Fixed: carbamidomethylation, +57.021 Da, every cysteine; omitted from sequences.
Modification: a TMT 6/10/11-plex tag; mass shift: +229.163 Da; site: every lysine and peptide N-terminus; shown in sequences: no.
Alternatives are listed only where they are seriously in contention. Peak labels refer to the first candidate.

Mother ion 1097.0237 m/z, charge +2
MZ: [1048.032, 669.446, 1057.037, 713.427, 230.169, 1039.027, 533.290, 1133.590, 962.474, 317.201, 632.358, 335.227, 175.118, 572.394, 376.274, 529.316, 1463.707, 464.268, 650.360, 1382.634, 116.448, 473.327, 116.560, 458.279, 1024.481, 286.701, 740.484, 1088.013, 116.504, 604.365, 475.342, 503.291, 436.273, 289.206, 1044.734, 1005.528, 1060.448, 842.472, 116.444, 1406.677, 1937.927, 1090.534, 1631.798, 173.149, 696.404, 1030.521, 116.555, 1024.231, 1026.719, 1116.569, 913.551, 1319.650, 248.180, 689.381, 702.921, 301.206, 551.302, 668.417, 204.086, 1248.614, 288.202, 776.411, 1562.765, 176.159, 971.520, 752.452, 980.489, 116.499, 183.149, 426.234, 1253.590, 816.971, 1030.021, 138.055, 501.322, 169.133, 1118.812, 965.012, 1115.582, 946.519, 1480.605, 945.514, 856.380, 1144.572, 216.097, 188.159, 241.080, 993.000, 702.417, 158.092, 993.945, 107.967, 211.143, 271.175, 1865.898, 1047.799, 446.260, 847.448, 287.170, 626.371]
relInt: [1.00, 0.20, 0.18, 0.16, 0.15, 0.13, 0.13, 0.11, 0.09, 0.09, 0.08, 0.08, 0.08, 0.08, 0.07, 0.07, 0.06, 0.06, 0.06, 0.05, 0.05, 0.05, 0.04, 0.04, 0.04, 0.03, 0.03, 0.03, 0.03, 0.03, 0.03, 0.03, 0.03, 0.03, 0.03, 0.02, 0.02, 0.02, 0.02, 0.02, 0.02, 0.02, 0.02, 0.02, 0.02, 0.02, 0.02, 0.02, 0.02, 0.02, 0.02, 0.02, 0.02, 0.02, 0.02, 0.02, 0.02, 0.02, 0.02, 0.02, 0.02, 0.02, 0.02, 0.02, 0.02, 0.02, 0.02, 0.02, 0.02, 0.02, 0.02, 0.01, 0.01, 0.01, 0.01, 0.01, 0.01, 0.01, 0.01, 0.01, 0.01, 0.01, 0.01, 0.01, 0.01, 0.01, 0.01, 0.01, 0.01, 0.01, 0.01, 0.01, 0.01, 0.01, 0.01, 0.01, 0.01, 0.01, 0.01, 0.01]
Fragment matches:
175.118 y1 +R
288.202 y2 +I
503.291 y4 +SQ
713.427 y6 +PL
842.472 y7 +E
1005.528 y8 +Y
1133.590 y9 +Q
1248.614 y10 +D
1319.650 y11 +A
1406.677 y12 +S
1463.707 y13 +G
1562.765 y14 +V
317.201 b1 +S
464.268 b2 +F
1060.448 b8
1480.605 b11 +QYE
158.092 y1-NH3
271.175 y2-NH3
696.404 y6-NH3
1115.582 y9-H2O
1116.569 y9-NH3
1631.798 y15-H3PO4
446.260 b2-H2O
533.290 b3-H3PO4
632.358 b4-H3PO4
689.381 b5-H3PO4
776.411 b6-H3PO4
856.380 b6-H2O
847.448 b7-H3PO4
962.474 b8-H3PO4
1090.534 b9-H3PO4
1253.590 b10-H3PO4
1382.634 b11-H3PO4
289.206 a1
436.273 a2
1048.032 prec-H3PO4 2+
1088.013 prec-H2O 2+
183.149 int PL-CO
211.143 int PL
216.097 int SQ
426.234 int PLSQ
230.169 intact tag
Plausible peptides:
1) SFS(ph)VGSADQYEPLSQIR [near certain, 99%]
PTMs: phosphorylation on S3
Elemental formula: C90[13C]4H147N23[15N]O34P
Explained intensity: 58%
Bonds covered: 14 of 16
From protein: KN motif and ankyrin repeat domain-containing protein 1a isoform X1 (kank1a, A0AC58JL01)
Location: 312-328
Taxon: Danio rerio

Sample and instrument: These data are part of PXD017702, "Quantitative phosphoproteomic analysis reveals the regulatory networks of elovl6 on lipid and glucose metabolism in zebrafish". This sample is of Danio rerio origin. Sample details: material: liver; extract: IMAC phosphopeptide enrichment; tmt mix: wild type and elovl6 knockout livers. Digestion: trypsin. Fragment spectra were generated by HCD and measured on Q Exactive Plus.